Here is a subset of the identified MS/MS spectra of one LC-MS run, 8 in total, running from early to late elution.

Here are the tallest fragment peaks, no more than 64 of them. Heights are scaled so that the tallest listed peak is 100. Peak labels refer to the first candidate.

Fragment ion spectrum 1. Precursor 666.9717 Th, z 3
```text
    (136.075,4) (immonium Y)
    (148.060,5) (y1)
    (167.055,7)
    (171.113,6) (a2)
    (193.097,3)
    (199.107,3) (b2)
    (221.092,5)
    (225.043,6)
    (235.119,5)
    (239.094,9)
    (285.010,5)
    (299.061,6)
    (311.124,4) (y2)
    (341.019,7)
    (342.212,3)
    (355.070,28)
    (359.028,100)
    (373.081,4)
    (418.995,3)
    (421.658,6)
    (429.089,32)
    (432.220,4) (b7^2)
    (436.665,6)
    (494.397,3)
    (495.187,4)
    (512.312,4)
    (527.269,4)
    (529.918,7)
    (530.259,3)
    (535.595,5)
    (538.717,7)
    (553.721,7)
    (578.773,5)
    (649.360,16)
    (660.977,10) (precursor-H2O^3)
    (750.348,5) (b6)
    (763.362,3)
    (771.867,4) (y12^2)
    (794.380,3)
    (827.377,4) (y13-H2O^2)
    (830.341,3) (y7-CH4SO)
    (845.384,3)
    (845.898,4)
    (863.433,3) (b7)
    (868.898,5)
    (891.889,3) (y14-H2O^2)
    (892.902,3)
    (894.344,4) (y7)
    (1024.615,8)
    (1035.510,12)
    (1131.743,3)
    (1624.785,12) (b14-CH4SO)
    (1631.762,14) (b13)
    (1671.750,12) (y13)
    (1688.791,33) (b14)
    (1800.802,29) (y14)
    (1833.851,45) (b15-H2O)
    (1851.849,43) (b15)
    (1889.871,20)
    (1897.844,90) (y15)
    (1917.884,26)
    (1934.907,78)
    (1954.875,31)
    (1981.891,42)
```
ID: TPEERHLNKM(+15.99)QNHGYE
Est. probability: 99%
Monoisotopic mass: 1997.9014 Da; Precursor error: -4.0 ppm; Species: Homo sapiens; Residues whose order the peaks leave open: R5-H6, N8-K9, M10-H13

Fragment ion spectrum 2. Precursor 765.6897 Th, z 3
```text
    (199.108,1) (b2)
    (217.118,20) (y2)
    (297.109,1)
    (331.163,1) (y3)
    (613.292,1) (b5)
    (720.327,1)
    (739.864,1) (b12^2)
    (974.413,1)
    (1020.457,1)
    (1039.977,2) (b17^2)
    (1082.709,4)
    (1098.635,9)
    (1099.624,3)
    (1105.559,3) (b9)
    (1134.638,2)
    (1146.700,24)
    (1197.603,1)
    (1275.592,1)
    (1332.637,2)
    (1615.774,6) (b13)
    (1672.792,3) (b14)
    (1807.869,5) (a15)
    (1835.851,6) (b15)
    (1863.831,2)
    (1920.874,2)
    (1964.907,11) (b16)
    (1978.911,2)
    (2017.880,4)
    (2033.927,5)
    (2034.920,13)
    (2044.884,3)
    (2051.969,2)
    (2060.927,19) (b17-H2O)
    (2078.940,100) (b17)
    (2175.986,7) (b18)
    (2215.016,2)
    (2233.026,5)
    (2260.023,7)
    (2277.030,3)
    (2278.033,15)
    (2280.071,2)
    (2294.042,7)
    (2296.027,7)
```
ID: TPEERHLNKMQNHGYENPT
Est. probability: 99%
Monoisotopic mass: 2294.0498 Da; Precursor error: -1.1 ppm; Species: Homo sapiens; Residues whose order the peaks leave open: T1-P2, E3-R5, H6-K9, M10-N12

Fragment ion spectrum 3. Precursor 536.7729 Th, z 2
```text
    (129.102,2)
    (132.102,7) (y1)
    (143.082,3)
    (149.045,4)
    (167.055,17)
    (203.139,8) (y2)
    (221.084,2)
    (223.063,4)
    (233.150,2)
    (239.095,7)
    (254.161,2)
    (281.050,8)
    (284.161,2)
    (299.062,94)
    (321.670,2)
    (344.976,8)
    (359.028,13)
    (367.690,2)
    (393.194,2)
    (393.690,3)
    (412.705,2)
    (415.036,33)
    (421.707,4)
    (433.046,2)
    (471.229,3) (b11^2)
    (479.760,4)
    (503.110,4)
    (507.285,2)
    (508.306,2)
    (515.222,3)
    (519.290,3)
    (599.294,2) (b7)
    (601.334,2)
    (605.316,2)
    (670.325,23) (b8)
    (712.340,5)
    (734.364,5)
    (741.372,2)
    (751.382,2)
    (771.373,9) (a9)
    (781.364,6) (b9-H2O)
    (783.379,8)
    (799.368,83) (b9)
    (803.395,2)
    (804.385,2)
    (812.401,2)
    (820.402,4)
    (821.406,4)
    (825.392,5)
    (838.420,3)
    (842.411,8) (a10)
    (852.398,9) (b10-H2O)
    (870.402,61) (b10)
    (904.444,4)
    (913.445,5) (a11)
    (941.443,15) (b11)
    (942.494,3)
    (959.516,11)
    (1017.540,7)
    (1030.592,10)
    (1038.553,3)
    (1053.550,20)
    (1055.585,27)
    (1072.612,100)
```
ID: SPRGSGGAEAAL
Est. probability: 90%
Monoisotopic mass: 1071.5309 Da; Precursor error: +0.3 ppm; Species: Homo sapiens; Residues whose order the peaks leave open: S1-G7

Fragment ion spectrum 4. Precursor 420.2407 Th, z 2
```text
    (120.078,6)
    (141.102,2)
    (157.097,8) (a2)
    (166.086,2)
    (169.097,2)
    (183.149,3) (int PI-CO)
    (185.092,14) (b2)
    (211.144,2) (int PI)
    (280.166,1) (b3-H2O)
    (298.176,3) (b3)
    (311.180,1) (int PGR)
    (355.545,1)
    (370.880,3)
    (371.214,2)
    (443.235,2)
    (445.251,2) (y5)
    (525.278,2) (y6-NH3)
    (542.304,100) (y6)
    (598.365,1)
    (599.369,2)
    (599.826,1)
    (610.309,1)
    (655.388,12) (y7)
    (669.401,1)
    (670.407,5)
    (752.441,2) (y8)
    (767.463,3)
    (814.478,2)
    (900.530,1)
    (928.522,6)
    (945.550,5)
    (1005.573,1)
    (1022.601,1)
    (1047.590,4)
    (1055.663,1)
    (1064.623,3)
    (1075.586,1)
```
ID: SPIPGRGGV
Est. probability: 95%
Monoisotopic mass: 838.4661 Da; Precursor error: +0.9 ppm; Species: Homo sapiens; Residues whose order the peaks leave open: G5-V9

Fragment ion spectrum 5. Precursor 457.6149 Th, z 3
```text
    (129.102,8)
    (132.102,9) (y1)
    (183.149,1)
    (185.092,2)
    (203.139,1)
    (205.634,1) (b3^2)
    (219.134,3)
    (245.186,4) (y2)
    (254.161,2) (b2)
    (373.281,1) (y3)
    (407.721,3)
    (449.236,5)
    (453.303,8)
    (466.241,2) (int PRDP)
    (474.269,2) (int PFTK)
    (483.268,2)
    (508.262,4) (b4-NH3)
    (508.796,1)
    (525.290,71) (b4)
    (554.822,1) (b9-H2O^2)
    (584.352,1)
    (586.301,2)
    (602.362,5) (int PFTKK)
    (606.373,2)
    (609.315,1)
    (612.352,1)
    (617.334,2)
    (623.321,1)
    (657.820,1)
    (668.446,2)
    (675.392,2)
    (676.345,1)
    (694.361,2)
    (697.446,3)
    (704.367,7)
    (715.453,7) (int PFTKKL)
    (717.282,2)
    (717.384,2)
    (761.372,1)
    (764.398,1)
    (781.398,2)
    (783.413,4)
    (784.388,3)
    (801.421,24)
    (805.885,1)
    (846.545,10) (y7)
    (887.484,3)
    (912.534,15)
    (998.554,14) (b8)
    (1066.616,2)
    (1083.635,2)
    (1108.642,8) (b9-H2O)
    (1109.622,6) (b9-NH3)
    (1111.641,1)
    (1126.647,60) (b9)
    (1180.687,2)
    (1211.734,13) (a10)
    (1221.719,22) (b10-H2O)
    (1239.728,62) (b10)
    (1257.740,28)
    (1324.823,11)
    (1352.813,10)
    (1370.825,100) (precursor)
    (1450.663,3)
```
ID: RPRDPFTKKLL
Est. probability: 95%
Monoisotopic mass: 1369.8194 Da; Precursor error: +2.5 ppm; Species: Homo sapiens; Residues whose order the peaks leave open: R1-P2, P5-K8

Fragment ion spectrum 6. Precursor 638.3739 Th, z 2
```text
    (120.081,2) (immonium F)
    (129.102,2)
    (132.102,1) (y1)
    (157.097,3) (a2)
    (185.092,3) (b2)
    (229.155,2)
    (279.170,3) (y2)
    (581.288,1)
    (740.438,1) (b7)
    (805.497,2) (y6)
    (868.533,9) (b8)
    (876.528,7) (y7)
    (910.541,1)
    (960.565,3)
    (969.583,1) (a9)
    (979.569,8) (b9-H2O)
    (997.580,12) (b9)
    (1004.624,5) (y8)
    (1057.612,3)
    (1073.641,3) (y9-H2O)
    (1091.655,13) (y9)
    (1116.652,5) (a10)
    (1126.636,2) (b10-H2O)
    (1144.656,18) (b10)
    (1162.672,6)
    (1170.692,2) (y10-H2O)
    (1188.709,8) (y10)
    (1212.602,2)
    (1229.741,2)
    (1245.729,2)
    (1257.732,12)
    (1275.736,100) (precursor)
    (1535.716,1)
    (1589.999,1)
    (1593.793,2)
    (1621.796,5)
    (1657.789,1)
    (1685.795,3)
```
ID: SPSKARLKEFL
Est. probability: 99%
Monoisotopic mass: 1274.7347 Da; Precursor error: -1.1 ppm; Species: Homo sapiens; Residues whose order the peaks leave open: R6-L7

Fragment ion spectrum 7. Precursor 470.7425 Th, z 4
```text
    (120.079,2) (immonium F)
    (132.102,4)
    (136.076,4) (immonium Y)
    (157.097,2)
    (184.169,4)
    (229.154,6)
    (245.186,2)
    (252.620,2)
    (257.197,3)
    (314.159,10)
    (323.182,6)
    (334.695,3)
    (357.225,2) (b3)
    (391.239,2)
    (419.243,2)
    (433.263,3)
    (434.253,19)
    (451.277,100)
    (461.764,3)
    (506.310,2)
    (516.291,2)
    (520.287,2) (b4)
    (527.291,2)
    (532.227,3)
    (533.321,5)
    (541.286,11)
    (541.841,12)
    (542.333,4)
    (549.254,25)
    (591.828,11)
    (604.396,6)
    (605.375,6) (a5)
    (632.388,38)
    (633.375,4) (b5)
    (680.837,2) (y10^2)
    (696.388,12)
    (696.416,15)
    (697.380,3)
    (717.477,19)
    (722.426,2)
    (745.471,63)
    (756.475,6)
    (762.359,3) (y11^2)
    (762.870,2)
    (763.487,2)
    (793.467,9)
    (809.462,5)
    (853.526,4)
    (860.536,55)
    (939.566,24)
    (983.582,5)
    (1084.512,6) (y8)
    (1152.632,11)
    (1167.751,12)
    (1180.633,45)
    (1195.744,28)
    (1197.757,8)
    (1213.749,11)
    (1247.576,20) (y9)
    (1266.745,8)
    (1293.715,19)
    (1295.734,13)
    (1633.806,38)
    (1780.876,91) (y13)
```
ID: VTRYIYNREEYARF
Est. probability: 90%
Monoisotopic mass: 1878.9377 Da; Precursor error: +1.7 ppm; Species: Homo sapiens; Residues whose order the peaks leave open: T2-R3, N7-F14

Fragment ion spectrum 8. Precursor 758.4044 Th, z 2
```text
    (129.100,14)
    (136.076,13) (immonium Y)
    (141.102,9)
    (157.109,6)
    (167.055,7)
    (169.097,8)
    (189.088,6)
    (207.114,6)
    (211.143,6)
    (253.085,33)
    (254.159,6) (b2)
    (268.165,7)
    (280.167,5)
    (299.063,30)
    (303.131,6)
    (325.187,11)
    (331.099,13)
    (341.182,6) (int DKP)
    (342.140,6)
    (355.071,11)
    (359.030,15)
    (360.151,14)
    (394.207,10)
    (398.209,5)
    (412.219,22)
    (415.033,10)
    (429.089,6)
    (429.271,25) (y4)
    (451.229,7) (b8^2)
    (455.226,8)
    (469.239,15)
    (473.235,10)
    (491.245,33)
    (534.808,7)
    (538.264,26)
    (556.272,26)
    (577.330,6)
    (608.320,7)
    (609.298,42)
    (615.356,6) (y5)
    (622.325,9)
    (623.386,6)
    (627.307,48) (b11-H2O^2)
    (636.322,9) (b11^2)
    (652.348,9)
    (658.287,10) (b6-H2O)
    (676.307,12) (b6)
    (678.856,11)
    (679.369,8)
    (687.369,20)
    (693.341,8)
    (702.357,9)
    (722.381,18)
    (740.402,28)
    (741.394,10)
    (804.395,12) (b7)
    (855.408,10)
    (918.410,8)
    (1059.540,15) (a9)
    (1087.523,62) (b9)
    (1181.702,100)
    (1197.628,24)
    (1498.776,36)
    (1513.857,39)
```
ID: RPYGSDKPWPSLL
Est. probability: 90%
Monoisotopic mass: 1514.7882 Da; Precursor error: +4.0 ppm; Species: Homo sapiens; Residues whose order the peaks leave open: R1-P2, Y3-D6, P10-S11

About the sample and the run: The material is from Homo sapiens. Cryomilled cell lysis, HLA-I immunoaffinity purification with W6/32, acid elution, RP-HPLC fractionation pooled into 9 pools, iRT peptides spiked; DDA LC-MS/MS on Q Exactive Plus. Experimental condition: strain: C1R.B*07:02; material: B-lymphoblastoid cells; genotype: transfected with HLA-B*07:02; treatment: uninfected; extract: HLA class I peptides immunopurified with W6/32 antibody; fraction: pool 8. Enzyme field: none; sample not digested.